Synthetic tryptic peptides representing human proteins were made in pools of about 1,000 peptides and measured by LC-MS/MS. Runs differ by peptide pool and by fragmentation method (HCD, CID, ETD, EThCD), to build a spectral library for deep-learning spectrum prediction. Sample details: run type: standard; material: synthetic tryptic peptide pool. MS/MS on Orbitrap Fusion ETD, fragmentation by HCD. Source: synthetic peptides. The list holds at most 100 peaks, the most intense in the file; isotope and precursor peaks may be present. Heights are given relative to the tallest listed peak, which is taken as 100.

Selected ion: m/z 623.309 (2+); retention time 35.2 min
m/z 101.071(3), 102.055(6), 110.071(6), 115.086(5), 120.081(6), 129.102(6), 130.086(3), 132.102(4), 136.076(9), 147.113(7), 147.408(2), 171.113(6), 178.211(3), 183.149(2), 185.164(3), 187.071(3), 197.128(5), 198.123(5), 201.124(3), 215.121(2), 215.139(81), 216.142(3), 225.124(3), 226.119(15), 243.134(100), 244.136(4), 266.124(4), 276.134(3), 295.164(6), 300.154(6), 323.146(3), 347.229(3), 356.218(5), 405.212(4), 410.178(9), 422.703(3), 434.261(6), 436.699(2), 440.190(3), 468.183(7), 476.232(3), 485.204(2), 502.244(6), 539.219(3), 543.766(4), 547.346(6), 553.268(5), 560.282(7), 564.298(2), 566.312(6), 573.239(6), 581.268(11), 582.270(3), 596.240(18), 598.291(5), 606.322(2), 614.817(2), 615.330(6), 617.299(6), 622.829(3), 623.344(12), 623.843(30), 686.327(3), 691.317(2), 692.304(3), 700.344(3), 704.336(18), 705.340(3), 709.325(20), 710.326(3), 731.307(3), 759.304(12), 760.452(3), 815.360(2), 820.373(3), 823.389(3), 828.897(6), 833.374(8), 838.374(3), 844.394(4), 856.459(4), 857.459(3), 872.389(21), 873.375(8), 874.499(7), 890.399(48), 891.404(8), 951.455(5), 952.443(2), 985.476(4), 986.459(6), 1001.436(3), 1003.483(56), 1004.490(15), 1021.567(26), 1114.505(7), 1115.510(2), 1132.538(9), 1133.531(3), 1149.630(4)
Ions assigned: 101.07 [Q immonium], 102.06 [E immonium], 110.07 [H immonium], 132.10 [y1], 136.08 [Y immonium], 171.11 [int(LG)], 187.07 [int(GE)], 215.14 [a2], 216.14 [a2 iso1], 225.12 [b2-H2O], 243.13 [b2], 244.14 [b2 iso1], 266.12 [int(HQ)], 295.16 [y2], 300.15 [int(ELG)], 323.15 [int(GHQ)], 356.22 [b3], 405.21 [y3-H2O], 410.18 [int(SGHQ)], 436.70 [y8-H2O^2+], 476.23 [b9^2+], 502.24 [y9^2+], 560.28 [y4], 617.30 [y5], 686.33 [b7], 704.34 [y6], 705.34 [y6 iso1], 815.36 [y7-H2O], 823.39 [b8], 833.37 [y7], 872.39 [y8-H2O], 873.38 [y8-NH3], 890.40 [y8], 891.40 [y8 iso1], 951.46 [b9], 952.44 [b9 iso1], 985.48 [y9-H2O], 986.46 [y9-NH3], 1003.48 [y9], 1004.49 [y9 iso1], 1114.51 [b10], 1115.51 [b10 iso1], 1132.54 [y10], 1133.53 [y10 iso1]
Putative peptide: LELGESGHQYL, probability 99%
Molecular formula: C55H84N14O19
Measured neutral mass: 1244.603 Da
Cleavage: one end was not made by the enzyme